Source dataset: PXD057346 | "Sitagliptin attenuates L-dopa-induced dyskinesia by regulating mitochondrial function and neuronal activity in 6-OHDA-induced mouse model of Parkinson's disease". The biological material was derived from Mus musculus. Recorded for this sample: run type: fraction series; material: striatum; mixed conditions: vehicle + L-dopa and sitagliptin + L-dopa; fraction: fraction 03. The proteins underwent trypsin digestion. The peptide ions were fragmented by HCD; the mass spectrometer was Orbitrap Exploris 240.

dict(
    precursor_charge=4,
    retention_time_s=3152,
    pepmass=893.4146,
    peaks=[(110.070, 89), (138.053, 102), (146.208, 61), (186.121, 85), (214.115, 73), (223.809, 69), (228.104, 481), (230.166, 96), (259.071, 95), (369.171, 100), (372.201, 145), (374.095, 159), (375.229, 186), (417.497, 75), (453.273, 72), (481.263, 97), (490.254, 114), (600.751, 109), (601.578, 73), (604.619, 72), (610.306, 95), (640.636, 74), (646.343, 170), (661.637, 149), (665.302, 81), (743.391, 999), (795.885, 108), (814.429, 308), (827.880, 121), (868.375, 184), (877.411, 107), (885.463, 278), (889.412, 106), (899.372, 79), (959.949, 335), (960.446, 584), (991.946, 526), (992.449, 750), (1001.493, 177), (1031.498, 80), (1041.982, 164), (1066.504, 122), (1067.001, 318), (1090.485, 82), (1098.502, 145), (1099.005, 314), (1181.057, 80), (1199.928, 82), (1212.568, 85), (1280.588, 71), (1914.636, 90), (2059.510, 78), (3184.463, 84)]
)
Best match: (tmt)-NHEEEM(ox)NALRGQVGGDVNVEM(ox)DAAPGVDLSR, 0.90
Formula: C142[13C]4H237N44[15N]O55S2
Calculated mass: 3569.6678 Da
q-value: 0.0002
Stretches of unproven order: N1-H2, E4-A8, L9-Q12, G14-D16, V17-N18, V19-D22, G26-V27, L29-R31
Identified fragments:
* 110.070 = Imm-H
* 186.121 = internal-VN-CO
* 214.115 = internal-VN
* 230.166 = tag ion
* 369.171 = internal-PGVD
* 372.201 = y7++
* 375.229 = y3
* 453.273 = a2
* 481.263 = b2
* 490.254 = y4
* 600.751 = b8++
* 610.306 = b3
* 646.343 = y6
* 661.637 = b16+++
* 743.391 = y7
* 814.429 = y8
* 827.880 = b12++
* 877.411 = b13++
* 885.463 = y9
* 991.946 = b16++
* 992.449 = b16++ 13C
* 1098.502 = b18++
* 1099.005 = b18++ 13C
* 1212.568 = y12-CH4SO